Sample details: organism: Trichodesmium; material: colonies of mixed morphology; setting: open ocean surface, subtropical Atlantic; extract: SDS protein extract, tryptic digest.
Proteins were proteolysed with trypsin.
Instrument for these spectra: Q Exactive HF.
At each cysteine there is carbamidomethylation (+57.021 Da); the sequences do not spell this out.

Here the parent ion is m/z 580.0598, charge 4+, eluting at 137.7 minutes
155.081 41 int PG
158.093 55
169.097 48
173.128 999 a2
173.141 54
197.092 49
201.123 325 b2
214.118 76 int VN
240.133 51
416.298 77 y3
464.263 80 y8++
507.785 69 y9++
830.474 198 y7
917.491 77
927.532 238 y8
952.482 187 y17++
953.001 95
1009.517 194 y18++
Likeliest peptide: SIVNADAEARYLSPGELDRIK
Probability: 0.90
Theoretical neutral mass: 2316.2074 Da
Intensity explained: 85%
Bonds covered: 7 of 20
Precursor neutral mass: 2316.210 Da
Stretches of unproven order: S1-I2, A5-L12, G15-D18, R19-K21